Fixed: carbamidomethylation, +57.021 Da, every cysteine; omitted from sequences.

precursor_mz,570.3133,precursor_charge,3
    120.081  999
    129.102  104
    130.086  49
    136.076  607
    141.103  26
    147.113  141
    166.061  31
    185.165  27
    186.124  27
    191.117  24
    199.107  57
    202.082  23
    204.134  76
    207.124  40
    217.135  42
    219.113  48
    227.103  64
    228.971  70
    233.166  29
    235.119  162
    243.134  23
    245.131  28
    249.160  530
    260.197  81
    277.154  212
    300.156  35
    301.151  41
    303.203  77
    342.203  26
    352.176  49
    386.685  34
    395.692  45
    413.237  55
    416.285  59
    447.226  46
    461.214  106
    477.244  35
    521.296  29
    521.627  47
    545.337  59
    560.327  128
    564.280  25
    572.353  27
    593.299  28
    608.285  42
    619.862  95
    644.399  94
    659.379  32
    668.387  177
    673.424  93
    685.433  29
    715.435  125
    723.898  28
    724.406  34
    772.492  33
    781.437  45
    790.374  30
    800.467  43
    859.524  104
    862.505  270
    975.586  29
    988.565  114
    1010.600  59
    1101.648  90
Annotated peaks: 120.081: imm. F; 668.387: y12²⁺; 147.113: y1; 988.565: y9; 461.214: int PEPH; 129.102: y1-H2O; 859.524: y8; 619.862: y11²⁺; 673.424: y6; 1101.648: y10; 260.197: y2; 130.086: y1-NH3; 352.176: b6-H2O²⁺; 781.437: y14²⁺; 608.285: b5; 217.135: a2; 301.151: int SNV; 477.244: int EPHI; 724.406: y13-NH3²⁺; 772.492: y7; 659.379: y12-H2O²⁺; 245.131: b2; 723.898: y13-H2O²⁺; 564.280: int PHIES
Peptide call: FPEPHIESVLSNVIK
Certainty: 99%
Alternatives: none close
Modified residues: none
Theoretical neutral mass: 1707.9196 Da
Precursor mass error: -0.9 ppm
Intensity explained: 43%
Backbone bonds with an ion: 11 of 14
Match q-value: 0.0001
Observed mass: 1707.918 Da
Stretches of unproven order: L10-V13
Probable co-eluting peptide: YLFAVELVGK (2+), giving 204.134: y2; 277.154: b2; 303.203: y3; 416.285: y4; 644.399: y6; 715.435: y7; 862.505: y8; 975.586: y9

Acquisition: Experimental condition: organism: Metallosphaera javensis; material: whole cells; treatment: none (host monoculture). The proteins were cleaved with trypsin. These are HCD spectra acquired on Orbitrap Exploris 480.